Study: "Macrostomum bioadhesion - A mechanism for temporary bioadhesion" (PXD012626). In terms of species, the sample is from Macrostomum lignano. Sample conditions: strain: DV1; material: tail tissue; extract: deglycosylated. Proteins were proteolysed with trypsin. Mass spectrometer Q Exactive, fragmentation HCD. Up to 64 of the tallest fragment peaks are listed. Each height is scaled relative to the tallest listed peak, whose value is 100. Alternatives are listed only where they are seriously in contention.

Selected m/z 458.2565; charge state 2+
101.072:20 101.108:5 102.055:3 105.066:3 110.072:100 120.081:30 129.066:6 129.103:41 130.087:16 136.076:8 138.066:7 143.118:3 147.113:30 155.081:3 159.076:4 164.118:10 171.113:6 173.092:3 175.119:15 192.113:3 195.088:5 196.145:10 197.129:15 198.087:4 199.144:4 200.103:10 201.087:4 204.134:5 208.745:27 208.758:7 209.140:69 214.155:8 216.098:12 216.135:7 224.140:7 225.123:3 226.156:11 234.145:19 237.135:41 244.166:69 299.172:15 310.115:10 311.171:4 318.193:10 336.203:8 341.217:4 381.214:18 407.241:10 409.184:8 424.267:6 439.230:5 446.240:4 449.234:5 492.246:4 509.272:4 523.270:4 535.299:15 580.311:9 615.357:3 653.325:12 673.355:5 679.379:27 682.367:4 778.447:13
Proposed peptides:
1) HVVAQFSK (0.99)
PTMs: none | Calculated mass: 914.4974 Da | Precursor error: +1.1 ppm | Intensity explained: 63% | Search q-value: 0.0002 | Neutral mass: 914.498 Da
Peak annotations:
101.072 20 immonium Q
101.108 5 immonium K
102.055 3 none
105.066 3 none
110.072 100 immonium H
120.081 30 immonium F
129.066 6 none
129.103 41 y1-H2O
130.087 16 y1-NH3
136.076 8 none
138.066 7 none
143.118 3 int VA-CO
147.113 30 y1
155.081 3 none
159.076 4 none
164.118 10 none
171.113 6 int VA
173.092 3 none
175.119 15 none
192.113 3 none
195.088 5 none
196.145 10 none
197.129 15 none
198.087 4 none
199.144 4 int VV
200.103 10 int AQ
201.087 4 none
204.134 5 none
208.745 27 none
208.758 7 none
209.140 69 a2
214.155 8 none
216.098 12 none
216.135 7 y2-H2O
224.140 7 none
225.123 3 none
226.156 11 none
234.145 19 y2
237.135 41 b2
244.166 69 none
299.172 15 int VAQ
310.115 10 none
311.171 4 none
318.193 10 b3-H2O
336.203 8 b3
341.217 4 none
381.214 18 y3
407.241 10 b4
409.184 8 none
424.267 6 none
439.230 5 none
446.240 4 int VAQF
449.234 5 none
492.246 4 y4-NH3
509.272 4 y4
523.270 4 none
535.299 15 b5
580.311 9 y5
615.357 3 none
653.325 12 none
673.355 5 none
679.379 27 y6
682.367 4 b6
778.447 13 y7